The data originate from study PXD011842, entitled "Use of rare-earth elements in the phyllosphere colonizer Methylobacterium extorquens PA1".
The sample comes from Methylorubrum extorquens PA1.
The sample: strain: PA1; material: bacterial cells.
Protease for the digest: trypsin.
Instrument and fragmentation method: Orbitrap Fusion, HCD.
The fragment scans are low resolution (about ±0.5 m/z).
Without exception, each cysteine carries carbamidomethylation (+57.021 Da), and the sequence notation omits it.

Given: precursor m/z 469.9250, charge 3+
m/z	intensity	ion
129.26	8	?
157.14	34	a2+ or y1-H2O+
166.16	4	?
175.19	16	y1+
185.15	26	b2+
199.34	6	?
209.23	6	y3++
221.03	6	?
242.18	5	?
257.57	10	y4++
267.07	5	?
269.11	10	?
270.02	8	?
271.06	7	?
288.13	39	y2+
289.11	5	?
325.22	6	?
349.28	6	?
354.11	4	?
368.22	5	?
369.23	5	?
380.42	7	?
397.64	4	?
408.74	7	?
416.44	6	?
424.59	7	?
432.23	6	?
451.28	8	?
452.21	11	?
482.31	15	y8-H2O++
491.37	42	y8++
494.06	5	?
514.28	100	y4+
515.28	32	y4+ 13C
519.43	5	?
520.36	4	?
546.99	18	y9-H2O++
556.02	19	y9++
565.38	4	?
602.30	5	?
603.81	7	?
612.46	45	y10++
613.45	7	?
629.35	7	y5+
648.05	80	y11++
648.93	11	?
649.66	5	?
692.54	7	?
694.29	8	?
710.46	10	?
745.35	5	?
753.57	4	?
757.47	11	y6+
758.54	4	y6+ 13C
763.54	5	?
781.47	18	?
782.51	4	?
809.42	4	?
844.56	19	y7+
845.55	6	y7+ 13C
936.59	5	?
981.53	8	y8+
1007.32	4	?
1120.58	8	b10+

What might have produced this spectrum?
IALEHSKDPEIR
Certainty: near certain

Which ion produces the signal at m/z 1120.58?
The annotation at m/z 1120.58 is b10+, which stands for the first 10 residues (IALEHSKDPE), charge 1+.

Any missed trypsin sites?
After K7; 1 in total.

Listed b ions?
b2 and b10.

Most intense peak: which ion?
mz=514.28; ion=y4+; description=the last 4 residues (PEIR), charge 1+